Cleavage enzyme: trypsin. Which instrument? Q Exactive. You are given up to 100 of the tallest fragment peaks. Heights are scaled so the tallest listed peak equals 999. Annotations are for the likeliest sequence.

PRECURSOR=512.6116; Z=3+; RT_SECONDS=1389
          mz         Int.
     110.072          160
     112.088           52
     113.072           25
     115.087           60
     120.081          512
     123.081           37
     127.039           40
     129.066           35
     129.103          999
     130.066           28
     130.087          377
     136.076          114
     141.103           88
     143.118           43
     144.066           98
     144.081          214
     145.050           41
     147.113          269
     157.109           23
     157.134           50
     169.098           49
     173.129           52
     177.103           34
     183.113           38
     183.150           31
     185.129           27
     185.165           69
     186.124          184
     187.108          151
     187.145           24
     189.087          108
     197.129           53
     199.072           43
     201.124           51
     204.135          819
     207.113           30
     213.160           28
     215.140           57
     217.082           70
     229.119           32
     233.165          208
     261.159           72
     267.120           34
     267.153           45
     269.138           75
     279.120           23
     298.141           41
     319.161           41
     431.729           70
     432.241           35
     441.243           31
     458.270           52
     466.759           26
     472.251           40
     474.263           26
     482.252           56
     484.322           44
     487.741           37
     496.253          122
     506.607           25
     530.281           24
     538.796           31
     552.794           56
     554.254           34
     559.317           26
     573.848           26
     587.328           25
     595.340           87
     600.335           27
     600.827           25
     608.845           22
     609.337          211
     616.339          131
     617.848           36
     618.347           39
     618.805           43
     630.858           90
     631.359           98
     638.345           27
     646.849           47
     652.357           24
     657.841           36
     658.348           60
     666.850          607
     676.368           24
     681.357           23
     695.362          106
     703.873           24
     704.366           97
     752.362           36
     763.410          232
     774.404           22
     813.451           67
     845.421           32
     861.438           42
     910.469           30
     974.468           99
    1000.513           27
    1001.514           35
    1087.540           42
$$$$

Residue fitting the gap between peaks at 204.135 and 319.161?
Spacing 115.026 -> aspartate (D), residue mass 115.027.

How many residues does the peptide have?
13 residues long.

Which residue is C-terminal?
K, lysine.

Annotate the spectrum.
y1 +K: 147.11
y2 +G: 204.14
y3 +D: 319.16
y4 +L: 432.24
b2 +DT: 217.08
b4 +VR: 472.25
b7^2 +SFR: 431.73
b8^2 +E: 496.25
b9^2 +I: 552.79
b10^2 +L: 609.34
b11^2 +D: 666.85
b12^2 +G: 695.36
y1-H2O: 129.10
y1-NH3: 130.09
y2-H2O: 186.12
y2-NH3: 187.11
y7-NH3: 813.45
b2-H2O: 199.07
b3-H2O: 298.14
b7-NH3: 845.42
b8-NH3: 974.47
b8-NH3^2: 487.74
b10-H2O^2: 600.34
b10-NH3^2: 600.83
b11-H2O^2: 657.84
a2: 189.09
precursor-H2O^3: 506.61
int(TV-CO): 173.13
int(TV-H2O): 183.11
int(TV): 201.12
int(LD): 229.12
imm. R-NH3: 112.09
imm. F: 120.08

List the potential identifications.
DTVRSFREILDGK
Estimated confidence: 99%

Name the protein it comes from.
ATP synthase subunit beta (atpD, A0A0K2G7Z8), residues 439 to 451.

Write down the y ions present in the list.
y1, y2, y3 and y4.